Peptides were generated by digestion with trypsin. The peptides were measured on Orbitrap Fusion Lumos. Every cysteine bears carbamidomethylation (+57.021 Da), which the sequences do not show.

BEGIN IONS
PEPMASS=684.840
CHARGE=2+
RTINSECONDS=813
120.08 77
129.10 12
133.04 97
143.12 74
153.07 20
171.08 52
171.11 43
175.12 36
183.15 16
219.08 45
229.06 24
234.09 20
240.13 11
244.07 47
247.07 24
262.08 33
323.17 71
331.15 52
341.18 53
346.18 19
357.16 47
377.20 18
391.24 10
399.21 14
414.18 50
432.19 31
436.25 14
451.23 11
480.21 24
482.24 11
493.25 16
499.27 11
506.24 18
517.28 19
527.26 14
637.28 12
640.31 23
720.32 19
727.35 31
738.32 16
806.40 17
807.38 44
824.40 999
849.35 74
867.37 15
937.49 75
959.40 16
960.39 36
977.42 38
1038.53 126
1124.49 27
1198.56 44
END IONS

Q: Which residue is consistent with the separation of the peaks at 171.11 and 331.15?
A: Peak-to-peak difference 160.04; matches cysteine (C) with carbamidomethylation, residue mass 160.03.

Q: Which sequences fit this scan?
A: GICTLPSFFGGGR 99%

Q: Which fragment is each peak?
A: 120.08 (Imm-F), 133.04 (Imm-C(cam)), 143.12 (a2), 171.11 (b2), 175.12 (y1), 234.09 (internal CT-CO), 244.07 (internal CT-H2O), 262.08 (internal CT), 331.15 (b3), 346.18 (y4), 414.18 (b4-H2O), 432.19 (b4), 493.25 (y5), 527.26 (b5-H2O), 640.31 (y6), 727.35 (y7), 806.40 (y8-H2O), 807.38 (y8-NH3), 824.40 (y8), 937.49 (y9), 1038.53 (y10), 1198.56 (y11)